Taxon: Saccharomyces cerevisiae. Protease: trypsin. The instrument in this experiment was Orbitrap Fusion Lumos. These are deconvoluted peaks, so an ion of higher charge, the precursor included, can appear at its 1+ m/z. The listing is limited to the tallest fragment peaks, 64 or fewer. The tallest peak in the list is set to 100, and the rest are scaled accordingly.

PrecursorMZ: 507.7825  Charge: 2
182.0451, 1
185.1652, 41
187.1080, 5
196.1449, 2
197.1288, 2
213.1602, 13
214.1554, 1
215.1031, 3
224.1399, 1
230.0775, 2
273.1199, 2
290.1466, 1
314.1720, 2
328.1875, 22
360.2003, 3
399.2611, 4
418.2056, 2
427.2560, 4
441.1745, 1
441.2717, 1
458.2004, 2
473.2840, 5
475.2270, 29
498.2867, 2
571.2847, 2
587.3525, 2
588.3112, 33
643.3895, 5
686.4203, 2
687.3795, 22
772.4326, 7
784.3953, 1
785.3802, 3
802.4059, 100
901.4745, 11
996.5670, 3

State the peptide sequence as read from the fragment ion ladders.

The neutral mass of the precursor (m/z 507.7825, 2+) is 1013.550 Da.

y ladder as read from the C-terminus, with water plus a proton (19.018) as the base:
y2 290.1466: +271.1288 = perhaps D + R (order unknown)
y3 418.2056: +128.0590 = Q
y4 475.2270: +57.0214 = G
y5 588.3112: +113.0842 = L/I
y6 687.3795: +99.0683 = V
y7 802.4059: +115.0264 = D
y8 901.4745: +99.0686 = V
Last y -> MH+ (whole peptide): 113.08 = L/I

The b ladder begins at 1.007 (a proton) and is read from the N-terminus:
b2 213.1602: +212.1529 = perhaps L/I + V (order unknown)
b3 328.1875: +115.0273 = D
b4 427.2560: +99.0685 = V

That gives LVDVLGQ[gap 271.1288]; these steps do not settle the rest. L = Leu or Ile.

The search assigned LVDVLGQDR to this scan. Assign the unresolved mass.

271.1288 Da is DR, whose residues add up to 271.128.
Peptide mass: 1013.551 Da (calculated).

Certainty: 99%
Peak identities: y2 (290.1466); y3 (418.2056); y4 (475.2270); y5 (588.3112); y6 (687.3795); y7 (802.4059); y8 (901.4745); b2 (213.1602); b3 (328.1875); b4 (427.2560); y2-NH3 (273.1199); y4-NH3 (458.2004); y5-NH3 (571.2847); y7-H2O (784.3953); y7-NH3 (785.3802); a2 (185.1652); a4 (399.2611); int VD-CO (187.1080); int VD (215.1031); int VDV (314.1720)